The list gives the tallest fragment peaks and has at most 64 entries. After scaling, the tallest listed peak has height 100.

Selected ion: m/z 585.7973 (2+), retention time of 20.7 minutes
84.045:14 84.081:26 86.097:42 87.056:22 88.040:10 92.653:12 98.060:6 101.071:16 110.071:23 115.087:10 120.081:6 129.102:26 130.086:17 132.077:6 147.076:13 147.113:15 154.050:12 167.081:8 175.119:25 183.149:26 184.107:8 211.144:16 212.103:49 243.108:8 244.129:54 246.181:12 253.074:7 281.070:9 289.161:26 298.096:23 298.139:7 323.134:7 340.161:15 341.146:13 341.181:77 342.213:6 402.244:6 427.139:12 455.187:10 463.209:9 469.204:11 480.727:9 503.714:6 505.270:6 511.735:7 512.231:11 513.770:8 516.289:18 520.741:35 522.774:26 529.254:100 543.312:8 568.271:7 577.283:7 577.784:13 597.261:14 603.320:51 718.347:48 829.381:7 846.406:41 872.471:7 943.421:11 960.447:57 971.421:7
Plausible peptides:
1. LPNQDSNINR, secure
Calculated mass: 1169.5789 Da; Error: +1.0 ppm; Share of listed intensity explained: 56%; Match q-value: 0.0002; Protein's organism: Sparus aurata; Order not fixed by the main ion series: none
Marked peaks: 529.254 = y9^2, 960.447 = y8, 603.320 = y5, 212.103 = int(PN), 718.347 = y6, 86.097 = Imm-L/I, 846.406 = y7, 520.741 = y9-NH3^2, 183.149 = a2, 289.161 = y2, 175.119 = y1, 87.056 = Imm-N, 516.289 = y4, 211.144 = b2, 101.071 = Imm-Q, 340.161 = int(PNQ), 84.045 = Imm-Q-NH3, 943.421 = y8-NH3, 88.040 = Imm-D, 455.187 = int(PNQD), 480.727 = y8^2, 184.107 = int(PN-CO), 243.108 = int(NQ), 829.381 = y7-NH3, 568.271 = b5, 577.283 = p-NH3^2, 402.244 = y3

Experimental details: Sample origin: Sparus aurata. Experimental condition: material: skin mucus; treatment: hypoxia. Digestion protease: trypsin. The peptides were measured on Q Exactive.